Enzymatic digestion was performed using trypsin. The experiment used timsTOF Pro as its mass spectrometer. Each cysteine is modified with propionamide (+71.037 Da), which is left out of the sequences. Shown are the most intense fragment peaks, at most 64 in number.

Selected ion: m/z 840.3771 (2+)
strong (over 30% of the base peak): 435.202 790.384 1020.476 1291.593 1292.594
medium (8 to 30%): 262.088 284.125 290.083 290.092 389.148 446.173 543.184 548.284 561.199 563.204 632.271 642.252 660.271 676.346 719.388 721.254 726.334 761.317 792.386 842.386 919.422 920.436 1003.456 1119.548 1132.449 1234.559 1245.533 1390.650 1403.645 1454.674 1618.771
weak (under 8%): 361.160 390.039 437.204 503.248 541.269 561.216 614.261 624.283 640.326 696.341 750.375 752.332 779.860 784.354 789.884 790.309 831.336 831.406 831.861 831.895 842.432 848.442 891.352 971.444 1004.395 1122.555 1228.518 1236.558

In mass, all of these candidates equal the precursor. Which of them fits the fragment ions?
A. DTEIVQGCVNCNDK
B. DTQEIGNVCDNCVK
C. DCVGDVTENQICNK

It's C: DCVGDVTENQICNK.

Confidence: secure, 99%
Annotation:
- y3, 435.202
- y4, 548.284
- y5, 676.346
- y6, 790.384
- y7, 919.422
- y8, 1020.476
- y9, 1119.548
- y10, 1234.559
- y11, 1291.593
- y12, 1390.650
- b2, 290.083
- b3, 389.148
- b4, 446.173
- b5, 561.199
- b6, 660.271
- b7, 761.317
- b9, 1004.395
- b10, 1132.449
- b11, 1245.533
- y8-17, 1003.456
- b5-18, 543.184
- b6-18, 642.252
- b11-17, 1228.518
- a2, 262.088
- a3, 361.160
- a6, 632.271
- precursor-17^2+, 831.861
- y11 13C, 1292.594